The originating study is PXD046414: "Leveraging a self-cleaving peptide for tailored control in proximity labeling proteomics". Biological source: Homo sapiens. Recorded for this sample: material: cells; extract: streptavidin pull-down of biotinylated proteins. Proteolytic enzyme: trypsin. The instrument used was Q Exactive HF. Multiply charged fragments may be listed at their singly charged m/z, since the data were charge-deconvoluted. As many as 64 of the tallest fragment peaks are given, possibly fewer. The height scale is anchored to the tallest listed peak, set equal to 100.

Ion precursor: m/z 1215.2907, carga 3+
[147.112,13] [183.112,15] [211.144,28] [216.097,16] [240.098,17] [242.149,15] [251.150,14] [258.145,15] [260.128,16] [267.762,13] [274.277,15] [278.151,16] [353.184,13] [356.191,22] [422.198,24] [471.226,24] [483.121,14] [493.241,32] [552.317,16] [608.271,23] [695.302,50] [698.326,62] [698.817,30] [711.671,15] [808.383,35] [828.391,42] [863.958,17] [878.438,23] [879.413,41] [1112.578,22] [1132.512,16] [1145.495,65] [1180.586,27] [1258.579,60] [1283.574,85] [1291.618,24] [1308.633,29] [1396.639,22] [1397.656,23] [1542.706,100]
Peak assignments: 147.112 = y(1) +K, 278.151 = y(2) +M, 493.241 = y(4) +SQ, 608.271 = y(5) +D, 695.302 = y(6) +S, 808.383 = y(7) +L, 879.413 = y(8) +A, 1180.586 = y(11) +STL, 1308.633 = y(12) +Q, 258.145 = b(2) +KE, 1145.495 = b(10), 1258.579 = b(11) +I, 698.326 = b(12)++ +H, 1542.706 = b(13) +F, 828.391 = b(14)++ +L, 1291.618 = y(12)-NH3, 216.097 = int. QS, 242.149 = int. LQ, 251.150 = int. IH, 356.191 = int. LQN
Candidate: KEDELNSVDDIHFLVLQNLIQSTLALSDSQMK
ID confidence: probable
Modified residues: none
Mass error: +1.4 ppm
Matched intensity: 61%
Bonds covered: 15 of 31
Measured neutral mass: 3642.850 Da
Order not shown by the fragments: K1-E2, D3-D10, V15-I20, S22-L24, S29-Q30